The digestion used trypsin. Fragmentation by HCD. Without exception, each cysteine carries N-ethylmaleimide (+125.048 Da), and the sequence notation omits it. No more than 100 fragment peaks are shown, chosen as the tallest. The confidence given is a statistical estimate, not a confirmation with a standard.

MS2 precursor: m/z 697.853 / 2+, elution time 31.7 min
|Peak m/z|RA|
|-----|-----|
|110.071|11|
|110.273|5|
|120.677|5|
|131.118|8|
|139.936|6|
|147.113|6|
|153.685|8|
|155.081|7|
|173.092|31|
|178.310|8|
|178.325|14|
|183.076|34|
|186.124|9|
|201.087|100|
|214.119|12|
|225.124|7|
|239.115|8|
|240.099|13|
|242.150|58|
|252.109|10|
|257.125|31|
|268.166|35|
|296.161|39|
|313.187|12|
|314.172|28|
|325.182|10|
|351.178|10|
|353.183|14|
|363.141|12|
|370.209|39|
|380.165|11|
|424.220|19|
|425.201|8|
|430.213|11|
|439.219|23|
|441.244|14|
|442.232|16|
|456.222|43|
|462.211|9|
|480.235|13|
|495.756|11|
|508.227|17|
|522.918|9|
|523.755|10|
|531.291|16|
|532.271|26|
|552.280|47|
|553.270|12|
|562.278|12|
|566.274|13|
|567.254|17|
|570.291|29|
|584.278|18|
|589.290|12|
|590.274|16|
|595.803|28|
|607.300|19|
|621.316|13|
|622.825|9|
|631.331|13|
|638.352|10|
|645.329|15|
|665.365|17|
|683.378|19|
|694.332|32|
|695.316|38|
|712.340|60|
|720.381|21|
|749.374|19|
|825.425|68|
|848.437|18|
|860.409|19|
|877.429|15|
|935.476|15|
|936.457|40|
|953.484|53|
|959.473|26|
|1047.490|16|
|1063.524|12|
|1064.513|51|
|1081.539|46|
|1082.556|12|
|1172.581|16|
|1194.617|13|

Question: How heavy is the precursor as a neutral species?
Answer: 1393.691 Da [(m/z − 1.00728) × 2].

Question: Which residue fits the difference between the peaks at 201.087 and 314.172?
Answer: They sit 113.085 apart, and that matches leucine or isoleucine (L/I) (residue mass 113.084).

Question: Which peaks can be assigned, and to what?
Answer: y4 456.222, y5 584.278, y6 712.340, y7 825.425, y8 953.484, y9 1081.539, y10 1194.617, b2 201.087, b3 314.172, b4 442.232, b5 570.291, b6 683.378, b10 2+ 595.803, b11 2+ 645.329, y5-H2O 566.274, y5-NH3 567.254, y6-H2O 694.332, y6-NH3 695.316, y8-H2O 935.476, y8-NH3 936.457, y9-H2O 1063.524, y9-NH3 1064.513, y9-H2O 2+ 532.271, b2-H2O 183.076, b3-H2O 296.161, b4-H2O 424.220, b4-NH3 425.201, b5-H2O 552.280, b5-NH3 553.270, b6-H2O 665.365, b10-H2O 1172.581, a2 173.092, int(NV-CO) 186.124, int(NV) 214.119, int(IQ) 242.150, int(HN) 252.109, int(QQ) 257.125, int(AIQ) 313.187, int(HNV) 351.178, int(IQQ) 370.209, int(QQHN) 508.227, imm(H) 110.071

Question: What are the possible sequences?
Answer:
1. EAIQQIQQHNVS: 99%

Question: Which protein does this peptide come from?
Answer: Cullin 3 (Rt10032_c02g0655, A0A511K8E8, Rhodotorula toruloides), residues 582 to 593; it is shared, with other genes numbering 2.

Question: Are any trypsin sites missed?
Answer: Missed sites: 0.

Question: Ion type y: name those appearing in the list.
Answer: y4, y5, y6, y7, y8, y9 and y10.